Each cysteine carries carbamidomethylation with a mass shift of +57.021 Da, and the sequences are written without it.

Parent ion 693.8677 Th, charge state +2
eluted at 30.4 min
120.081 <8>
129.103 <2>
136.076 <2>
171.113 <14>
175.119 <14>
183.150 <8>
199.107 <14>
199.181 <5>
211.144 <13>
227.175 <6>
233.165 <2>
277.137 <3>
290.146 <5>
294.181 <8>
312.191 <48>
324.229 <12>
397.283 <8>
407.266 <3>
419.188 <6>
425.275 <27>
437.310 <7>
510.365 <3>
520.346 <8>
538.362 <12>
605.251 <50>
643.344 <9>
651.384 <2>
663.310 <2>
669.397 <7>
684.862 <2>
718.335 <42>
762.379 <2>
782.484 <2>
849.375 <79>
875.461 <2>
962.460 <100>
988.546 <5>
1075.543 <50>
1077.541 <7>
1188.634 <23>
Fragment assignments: 962.460 y8; 849.375 y7; 605.251 y5; 1075.543 y9; 312.191 b3; 718.335 y6; 425.275 b4; 1188.634 y10; 175.119 y1; 171.113 a2; 199.107 b2; 211.144 internal PL; 324.229 internal PLL; 538.362 b5; 643.344 y11^2+; 397.283 a4; 183.150 internal PL-CO; 294.181 b3-H2O; 520.346 b5-H2O; 437.310 internal PLLL; 669.397 b6; 227.175 internal LL; 419.188 y3; 199.181 internal LL-CO; 290.146 y2; 510.365 a5; 407.266 b4-H2O; 651.384 b6-H2O; 684.862 parent-H2O^2+; 782.484 b7
Candidate sequences:
- TPLLLMLGQ[+0.9840]EDR 99%
Formula: C60H103N15O20S
Calculated monoisotopic mass: 1385.7225 Da
Bond coverage: 10 of 11
From protein: Acylamino-acid-releasing enzyme (APEH, P13798)
Neutral mass: 1385.721 Da
Order not fixed by the main ion series: G8-Q9

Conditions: Sample: Homo sapiens. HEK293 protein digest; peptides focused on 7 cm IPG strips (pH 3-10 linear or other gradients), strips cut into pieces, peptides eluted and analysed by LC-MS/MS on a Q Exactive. The sample: run type: fraction series; strain: HEK293; material: cells; fraction: 09. The sample was digested using trypsin. Tandem mass spectra were obtained by HCD.